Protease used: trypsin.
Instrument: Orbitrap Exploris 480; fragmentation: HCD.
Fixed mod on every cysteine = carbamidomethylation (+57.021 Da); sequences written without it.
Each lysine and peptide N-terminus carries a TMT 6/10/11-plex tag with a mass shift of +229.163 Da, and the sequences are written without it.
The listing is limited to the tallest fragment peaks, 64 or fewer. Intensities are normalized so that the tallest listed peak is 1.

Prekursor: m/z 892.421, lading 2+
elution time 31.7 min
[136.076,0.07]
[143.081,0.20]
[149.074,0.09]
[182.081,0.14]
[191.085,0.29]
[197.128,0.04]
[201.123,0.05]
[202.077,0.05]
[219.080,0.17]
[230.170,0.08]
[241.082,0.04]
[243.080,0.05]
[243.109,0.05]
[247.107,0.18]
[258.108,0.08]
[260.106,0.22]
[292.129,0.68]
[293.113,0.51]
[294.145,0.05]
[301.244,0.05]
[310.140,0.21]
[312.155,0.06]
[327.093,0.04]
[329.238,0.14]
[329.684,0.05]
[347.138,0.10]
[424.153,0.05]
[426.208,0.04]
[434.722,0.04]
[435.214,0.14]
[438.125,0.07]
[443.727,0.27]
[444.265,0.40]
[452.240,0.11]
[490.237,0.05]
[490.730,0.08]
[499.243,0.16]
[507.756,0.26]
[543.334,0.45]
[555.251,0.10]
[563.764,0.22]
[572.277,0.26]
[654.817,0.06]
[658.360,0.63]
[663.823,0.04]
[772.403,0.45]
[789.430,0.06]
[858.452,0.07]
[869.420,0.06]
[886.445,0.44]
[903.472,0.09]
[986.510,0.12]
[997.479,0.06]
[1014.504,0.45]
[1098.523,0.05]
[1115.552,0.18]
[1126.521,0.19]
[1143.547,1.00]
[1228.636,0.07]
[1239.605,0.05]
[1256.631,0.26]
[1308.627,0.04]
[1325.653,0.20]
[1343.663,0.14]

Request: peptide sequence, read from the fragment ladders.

Neutral mass 1782.827 Da (precursor m/z 892.421, 2+).

Start at 1.007 (a proton) and follow the b series from the N-terminus:
b1 329.238: +328.231 = V with the terminal +229.16
b2 444.265: +115.027 = D
b3 543.334: +99.069 = V
b4 658.360: +115.026 = D
b5 772.403: +114.043 = N
b6 886.445: +114.042 = N
b7 1014.504: +128.059 = Q
b8 1143.547: +129.043 = E
b9 1256.631: +113.084 = L/I
b10 1343.663: +87.032 = S
Step from the final b ion to the whole peptide (MH+ - H2O): 422.16 = a gap, not read here

Sequence with mass gaps: VDVDNNQELS[422.16]. L is written for L/I.

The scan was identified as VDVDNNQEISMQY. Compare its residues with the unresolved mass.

The gap of 422.16 is MQY, calculated 422.162.
The peptide's calculated mass is 1782.830 Da.

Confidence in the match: confident
Matched peaks: imm. Y at 136.076; y_1 at 182.081; int SM-CO at 191.085; int IS at 201.123; int SM at 219.080; intact tag at 230.170; int NQ at 243.109; int QE at 258.108; int MQ at 260.106; y_2-H2O at 292.129; y_2-NH3 at 293.113; a_1 at 301.244; y_2 at 310.140; b_1 at 329.238; int SMQ at 347.138; y_3-NH3 at 424.153; b_2 at 444.265; b_3 at 543.334; b_4 at 658.360; b_5 at 772.403; a_6 at 858.452; b_6-NH3 at 869.420; b_6 at 886.445; a_7 at 986.510; b_7-NH3 at 997.479; b_7 at 1014.504; a_8 at 1115.552; b_8-NH3 at 1126.521; b_8 at 1143.547; a_9 at 1228.636; b_9-NH3 at 1239.605; b_9 at 1256.631; b_10-H2O at 1325.653; b_10 at 1343.663